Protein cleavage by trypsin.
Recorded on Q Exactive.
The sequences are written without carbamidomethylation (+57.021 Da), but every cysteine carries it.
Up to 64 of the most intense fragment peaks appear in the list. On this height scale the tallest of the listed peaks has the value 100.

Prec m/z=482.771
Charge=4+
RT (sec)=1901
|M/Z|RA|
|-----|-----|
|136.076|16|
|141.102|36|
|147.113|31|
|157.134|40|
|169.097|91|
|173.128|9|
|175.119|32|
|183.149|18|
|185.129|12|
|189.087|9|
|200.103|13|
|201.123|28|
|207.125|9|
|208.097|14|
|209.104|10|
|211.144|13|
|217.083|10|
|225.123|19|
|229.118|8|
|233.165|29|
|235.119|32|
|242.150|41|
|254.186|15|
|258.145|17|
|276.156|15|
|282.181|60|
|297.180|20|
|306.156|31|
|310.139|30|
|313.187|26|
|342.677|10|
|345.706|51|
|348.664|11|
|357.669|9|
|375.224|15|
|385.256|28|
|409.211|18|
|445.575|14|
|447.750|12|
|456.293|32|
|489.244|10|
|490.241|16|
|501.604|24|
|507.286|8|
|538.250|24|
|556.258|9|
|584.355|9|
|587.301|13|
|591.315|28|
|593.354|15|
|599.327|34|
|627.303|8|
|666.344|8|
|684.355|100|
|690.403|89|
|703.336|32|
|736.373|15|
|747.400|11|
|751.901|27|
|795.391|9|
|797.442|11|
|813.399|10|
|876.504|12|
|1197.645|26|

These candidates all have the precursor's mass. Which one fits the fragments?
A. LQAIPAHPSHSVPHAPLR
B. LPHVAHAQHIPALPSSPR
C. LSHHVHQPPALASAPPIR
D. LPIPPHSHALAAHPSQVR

A, namely LQAIPAHPSHSVPHAPLR.

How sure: very strong, 99%
Marked peaks: 175.119 = y1 +R | 385.256 = y3 +PL | 456.293 = y4 +A | 593.354 = y5 +H | 297.180 = y5 2+ | 690.403 = y6 +P | 345.706 = y6 2+ | 876.504 = y8 +SV | 507.286 = y9 2+ +H | 1197.645 = y11 +PS | 599.327 = y11 2+ | 445.575 = y12 3+ +H | 751.901 = y14 2+ +PA | 501.604 = y14 3+ | 242.150 = b2 +LQ | 313.187 = b3 +A | 225.123 = b2-NH3 | 282.181 = int. AIP | 306.156 = int. PAH | 490.241 = int. PAHPS | 627.303 = int. PAHPSH